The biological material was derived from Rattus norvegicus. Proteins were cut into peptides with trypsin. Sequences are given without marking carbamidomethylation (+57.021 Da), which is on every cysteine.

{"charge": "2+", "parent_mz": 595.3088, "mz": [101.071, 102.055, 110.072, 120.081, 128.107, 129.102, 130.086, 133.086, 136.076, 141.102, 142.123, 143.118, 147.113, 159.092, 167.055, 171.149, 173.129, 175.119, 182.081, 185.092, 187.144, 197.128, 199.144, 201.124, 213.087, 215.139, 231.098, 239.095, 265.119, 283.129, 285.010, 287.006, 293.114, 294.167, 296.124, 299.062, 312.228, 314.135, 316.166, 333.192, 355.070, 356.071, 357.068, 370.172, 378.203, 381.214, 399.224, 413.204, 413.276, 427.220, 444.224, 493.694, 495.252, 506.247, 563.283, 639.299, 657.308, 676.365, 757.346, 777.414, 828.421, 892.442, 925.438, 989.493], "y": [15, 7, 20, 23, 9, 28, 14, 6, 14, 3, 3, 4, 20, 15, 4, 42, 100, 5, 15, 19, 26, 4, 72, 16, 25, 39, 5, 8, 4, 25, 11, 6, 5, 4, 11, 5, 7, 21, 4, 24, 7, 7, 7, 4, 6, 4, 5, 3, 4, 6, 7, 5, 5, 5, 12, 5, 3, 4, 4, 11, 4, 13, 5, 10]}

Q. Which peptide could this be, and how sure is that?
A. TVPDTITEWK, probability 0.99

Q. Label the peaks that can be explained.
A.
y1+: 147.113
y2+: 333.192
y4+: 563.283
y5+: 676.365
y6+: 777.414
y7+: 892.442
y8+: 989.493
y8++: 495.252
b2+: 201.124
b4+: 413.204
y1-H2O+: 129.102
y1-NH3+: 130.086
y2-NH3+: 316.166
y3-H2O+: 444.224
a2+: 173.129
internal PDT-H2O: 296.124
internal PDT: 314.135
internal PDTI: 427.220
internal PDTITE: 657.308
Imm-E: 102.055
Imm-W: 159.092

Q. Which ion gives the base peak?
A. Assignment for m/z 173.129: a2+, i.e. the first 2 residues (TV), charge 1+, minus CO.

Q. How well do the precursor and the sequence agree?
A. m/z calculated: 595.3086. Resulting error: +0.3 ppm.

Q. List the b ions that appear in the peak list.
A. b2 and b4.

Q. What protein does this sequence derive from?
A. Alpha-1-inhibitor 3 (A1i3, P14046), residues 760 to 769 (not unique: other genes encoding it, 7).